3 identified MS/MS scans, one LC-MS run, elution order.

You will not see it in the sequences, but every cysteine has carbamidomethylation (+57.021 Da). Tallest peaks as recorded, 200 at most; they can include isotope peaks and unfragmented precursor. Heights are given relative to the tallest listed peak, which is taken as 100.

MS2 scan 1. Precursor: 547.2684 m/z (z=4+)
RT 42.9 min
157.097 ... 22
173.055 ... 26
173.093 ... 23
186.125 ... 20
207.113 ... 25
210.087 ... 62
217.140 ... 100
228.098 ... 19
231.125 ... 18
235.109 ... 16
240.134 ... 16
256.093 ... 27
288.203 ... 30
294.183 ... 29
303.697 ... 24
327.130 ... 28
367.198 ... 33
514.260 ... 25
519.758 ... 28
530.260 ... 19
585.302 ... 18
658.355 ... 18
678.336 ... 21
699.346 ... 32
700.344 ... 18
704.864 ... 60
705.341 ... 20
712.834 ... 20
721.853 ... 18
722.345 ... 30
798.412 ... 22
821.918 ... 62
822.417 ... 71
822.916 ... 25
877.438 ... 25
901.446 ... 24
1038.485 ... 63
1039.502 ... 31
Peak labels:
367.198 → y3
530.260 → y4
658.355 → y5
901.446 → y7
519.758 → y8²⁺
704.864 → y11²⁺
821.918 → y13²⁺
173.055 → b2
877.438 → y14-NH3²⁺
256.093 → b3-H2O
327.130 → b4-H2O
822.417 → y13²⁺ M+1
822.916 → y13²⁺ M+2
Proposed peptide: N[+0.9840]GTAAQSFLEKHQDKYGYK
Reliability: probable
Intensity explained: 38%
Cleavages seen: 8 of 18
Protein match: ABC transporter substrate-binding protein/permease (IGS65_004085, A0AAX1K5A2)
Neutral mass: 2185.044 Da
Order taken from the database: N1-G2, T3-Q6, S7-F8, L9-K11, Q13-D14, G17-K19

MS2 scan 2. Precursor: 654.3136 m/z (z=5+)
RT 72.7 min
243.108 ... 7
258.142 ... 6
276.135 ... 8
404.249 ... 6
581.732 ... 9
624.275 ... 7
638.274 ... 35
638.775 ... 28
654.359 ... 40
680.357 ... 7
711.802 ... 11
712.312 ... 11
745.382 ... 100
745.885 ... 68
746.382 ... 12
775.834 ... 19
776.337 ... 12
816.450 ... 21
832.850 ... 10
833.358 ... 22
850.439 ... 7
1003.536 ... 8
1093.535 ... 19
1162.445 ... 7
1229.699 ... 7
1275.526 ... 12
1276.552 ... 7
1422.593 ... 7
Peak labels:
404.249 → y4
680.357 → y6
1093.535 → y10
745.382 → y14²⁺
1162.445 → b10
581.732 → b10²⁺
1275.526 → b11
638.274 → b11²⁺
1422.593 → b12
711.802 → b12²⁺
775.834 → b13²⁺
832.850 → b14²⁺
258.142 → y5-H2O²⁺
850.439 → y16-NH3²⁺
243.108 → internal QN
276.135 → internal FQ
638.775 → b11²⁺ M+1
745.885 → y14²⁺ M+1
746.382 → y14²⁺ M+2
776.337 → b13²⁺ M+1
833.358 → b14²⁺ M+1
Proposed peptide: MGHSERYEN[+0.9840]GLFQNIPGNKDQGLFESAVK with an M+1 precursor
Reliability: probable
Intensity explained: 80%
Cleavages seen: 9 of 28
Protein match: Phosphoribosylformylglycinamidine synthase (IGS65_007835, A0AAX1K1G7)
Neutral mass: 3266.532 Da (M+1 peak)
Order taken from the database: M1-G10, P16-K19, D20-L23, F24-E25, S26-K29

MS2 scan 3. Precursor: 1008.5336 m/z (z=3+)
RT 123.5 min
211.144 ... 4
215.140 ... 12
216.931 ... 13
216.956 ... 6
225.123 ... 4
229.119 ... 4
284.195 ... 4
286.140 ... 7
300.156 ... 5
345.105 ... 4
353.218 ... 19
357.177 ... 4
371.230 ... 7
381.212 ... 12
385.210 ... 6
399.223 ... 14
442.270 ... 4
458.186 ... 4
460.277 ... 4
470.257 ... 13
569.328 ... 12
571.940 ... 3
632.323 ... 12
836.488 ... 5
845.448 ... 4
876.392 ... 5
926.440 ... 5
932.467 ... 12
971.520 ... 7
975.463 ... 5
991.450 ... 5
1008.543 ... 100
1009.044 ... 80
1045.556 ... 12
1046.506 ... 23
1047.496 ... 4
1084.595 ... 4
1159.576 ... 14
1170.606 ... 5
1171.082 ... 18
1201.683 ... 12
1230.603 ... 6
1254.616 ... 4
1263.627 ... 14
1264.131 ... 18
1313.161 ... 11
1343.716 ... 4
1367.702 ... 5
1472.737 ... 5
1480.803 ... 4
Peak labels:
460.277 → y4
632.323 → y6
876.392 → y8
975.463 → y9
1046.506 → y10
1159.576 → y11
1230.603 → y12
1343.716 → y13
1472.737 → y14
1263.627 → y23²⁺
1313.161 → y24²⁺
300.156 → b3
399.223 → b4
442.270 → y4-H2O
1254.616 → y23-H2O²⁺
225.123 → b2-H2O
381.212 → b4-H2O
215.140 → a2
371.230 → a4
211.144 → internal PL
229.119 → internal VE
284.195 → internal IAV
286.140 → internal GDL
353.218 → internal GVVP
1264.131 → y23²⁺ M+1
Proposed peptide: EIGVVPLLTNEEEKELAIAVEN[+0.9840]GDLEAK
Reliability: probable
Intensity explained: 39%
Cleavages seen: 12 of 27
Protein match: RNA polymerase sigma factor SigA (sigA, O33662)
Neutral mass: 3022.579 Da
Order taken from the database: E1-G3, P6-K14, E21-N22, G23-D24, L25-K28

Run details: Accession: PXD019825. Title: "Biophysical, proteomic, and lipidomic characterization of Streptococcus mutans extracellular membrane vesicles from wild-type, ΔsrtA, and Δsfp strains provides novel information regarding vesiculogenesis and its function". The sample is from Streptococcus mutans serotype C. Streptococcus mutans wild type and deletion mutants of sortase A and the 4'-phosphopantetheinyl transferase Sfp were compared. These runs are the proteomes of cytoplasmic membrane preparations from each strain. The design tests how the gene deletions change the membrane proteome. Sample details: material: cytoplasmic membrane; medium: Terleckyj defined medium; genotype: srtA deletion. Protein digestion was performed with trypsin. Acquisition was done on Q Exactive HF.